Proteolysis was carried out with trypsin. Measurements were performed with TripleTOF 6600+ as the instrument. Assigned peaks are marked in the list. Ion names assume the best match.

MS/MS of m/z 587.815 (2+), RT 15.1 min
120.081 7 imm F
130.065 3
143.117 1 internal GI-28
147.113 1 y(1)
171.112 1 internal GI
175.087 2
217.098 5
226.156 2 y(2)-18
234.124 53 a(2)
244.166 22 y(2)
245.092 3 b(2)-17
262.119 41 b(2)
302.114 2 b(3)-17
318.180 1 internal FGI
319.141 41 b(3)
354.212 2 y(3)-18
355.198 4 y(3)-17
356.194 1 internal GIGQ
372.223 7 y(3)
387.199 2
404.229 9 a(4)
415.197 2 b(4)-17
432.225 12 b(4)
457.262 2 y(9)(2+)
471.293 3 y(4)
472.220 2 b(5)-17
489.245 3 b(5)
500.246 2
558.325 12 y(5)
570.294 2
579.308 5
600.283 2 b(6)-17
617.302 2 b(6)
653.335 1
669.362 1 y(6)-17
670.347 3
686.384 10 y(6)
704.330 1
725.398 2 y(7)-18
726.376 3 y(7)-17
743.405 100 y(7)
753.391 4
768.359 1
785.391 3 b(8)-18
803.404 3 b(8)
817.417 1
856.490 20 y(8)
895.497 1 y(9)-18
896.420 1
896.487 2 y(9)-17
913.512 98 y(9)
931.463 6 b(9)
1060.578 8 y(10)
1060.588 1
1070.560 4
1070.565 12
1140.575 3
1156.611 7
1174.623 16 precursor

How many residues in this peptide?
11 residues long.

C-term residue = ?
K = lysine.

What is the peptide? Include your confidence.
  NFGIGQSVQPK - very high, 99%

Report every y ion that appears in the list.
y1, y2, y3, y4, y5, y6, y7, y8, y9 and y10.

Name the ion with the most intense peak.
Ion: y(7). m/z: 743.405. Corresponds to the last 7 residues (GQSVQPK), charge 1+.